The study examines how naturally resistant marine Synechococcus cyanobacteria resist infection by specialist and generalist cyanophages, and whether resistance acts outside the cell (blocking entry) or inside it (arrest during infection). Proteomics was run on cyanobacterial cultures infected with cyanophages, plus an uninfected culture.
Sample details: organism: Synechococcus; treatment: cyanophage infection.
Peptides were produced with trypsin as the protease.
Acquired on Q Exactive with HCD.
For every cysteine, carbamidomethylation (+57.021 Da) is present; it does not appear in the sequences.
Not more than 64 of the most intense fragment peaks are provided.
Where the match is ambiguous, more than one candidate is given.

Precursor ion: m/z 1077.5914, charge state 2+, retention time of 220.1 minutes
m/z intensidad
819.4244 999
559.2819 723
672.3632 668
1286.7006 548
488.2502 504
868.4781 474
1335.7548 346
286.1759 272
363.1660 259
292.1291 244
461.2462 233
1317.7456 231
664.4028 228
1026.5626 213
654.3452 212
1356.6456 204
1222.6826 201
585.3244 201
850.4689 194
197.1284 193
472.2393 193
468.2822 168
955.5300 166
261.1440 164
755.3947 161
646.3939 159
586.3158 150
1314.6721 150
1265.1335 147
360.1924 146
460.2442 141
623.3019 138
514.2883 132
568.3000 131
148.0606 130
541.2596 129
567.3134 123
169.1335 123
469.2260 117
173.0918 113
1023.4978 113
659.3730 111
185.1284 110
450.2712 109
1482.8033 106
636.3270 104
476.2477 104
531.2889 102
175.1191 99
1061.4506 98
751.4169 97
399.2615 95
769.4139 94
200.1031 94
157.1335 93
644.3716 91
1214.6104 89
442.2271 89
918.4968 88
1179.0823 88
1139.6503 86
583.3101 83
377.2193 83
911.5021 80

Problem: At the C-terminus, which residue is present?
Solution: Glutamate [E].

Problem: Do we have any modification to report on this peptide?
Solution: No reportable modification.

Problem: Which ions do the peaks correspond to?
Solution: 148.06: y1, 261.14: y2, 460.24: y4, 623.30: y5, 819.42: y7, 918.50: y8, 1286.70: y12, 1482.80: y14, 173.09: b2, 286.18: b3, 399.26: b4, 514.29: b5, 585.32: b6, 672.36: b7, 769.41: b8, 868.48: b9, 1335.75: b14, 442.23: y4-H2O, 567.31: b6-H2O, 654.35: b7-H2O, 850.47: b9-H2O, 1317.75: b14-H2O, 157.13: int. AI-CO, 169.13: int. PV-CO, 185.13: int. AI, 197.13: int. PV, 200.10: int. QA, 292.13: int. YQ, 360.19: int. PVY, 363.17: int. YQA, 468.28: int. PIGTV, 476.25: int. YQAL, 488.25: int. PVYQ

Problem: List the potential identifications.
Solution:
- TAIIDASPVPIGTVPVYQALE (0.99)

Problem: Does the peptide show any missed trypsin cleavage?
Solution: None present.